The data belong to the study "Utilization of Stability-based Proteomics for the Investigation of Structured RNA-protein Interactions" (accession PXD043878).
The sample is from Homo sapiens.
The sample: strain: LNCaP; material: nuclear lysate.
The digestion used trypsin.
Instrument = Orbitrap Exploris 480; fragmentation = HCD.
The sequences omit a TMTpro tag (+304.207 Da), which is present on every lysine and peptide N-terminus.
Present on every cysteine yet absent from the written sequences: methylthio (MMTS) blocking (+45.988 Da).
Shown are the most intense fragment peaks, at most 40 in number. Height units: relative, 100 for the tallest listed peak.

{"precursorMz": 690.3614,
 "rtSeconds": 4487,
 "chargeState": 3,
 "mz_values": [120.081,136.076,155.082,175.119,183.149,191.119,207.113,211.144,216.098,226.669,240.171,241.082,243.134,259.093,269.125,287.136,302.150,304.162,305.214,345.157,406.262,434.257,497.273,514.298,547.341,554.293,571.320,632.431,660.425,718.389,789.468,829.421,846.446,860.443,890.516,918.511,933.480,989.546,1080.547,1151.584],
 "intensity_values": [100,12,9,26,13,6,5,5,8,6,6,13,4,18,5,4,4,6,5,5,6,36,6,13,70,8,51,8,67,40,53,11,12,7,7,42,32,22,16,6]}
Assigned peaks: F immonium 120.081, b2 547.341, b3 660.425, b4 789.468, y5 571.320, b5 918.511, y6 718.389, b1 434.257, y8 933.480, y1 175.119, b6 989.546, internal-EE 259.093, y9 1080.547, internal-EE-H2O 241.082, y4 514.298, internal-PI-CO 183.149, y7 846.446, y7-NH3 829.421, internal-GP 155.082, internal-SQ 216.098, a3 632.431, y5-NH3 554.293, a5 890.516, y4-NH3 497.273, a1 406.262, y2 304.162, y10 1151.584, tag ion 305.214, internal-PI 211.144, internal-FGP 302.150, y2-NH3 287.136, internal-LE 243.134
Plausible peptides:
1) ELLEEAFSQFGPIER, probability 99%
Modified residues: only the fixed ones; Theoretical neutral mass: 2068.0802 Da; Error: -8.6 ppm; Share of listed intensity explained: 93%; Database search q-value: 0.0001; Specificity: one end was not made by the enzyme; Order not shown by the fragments: P12-I13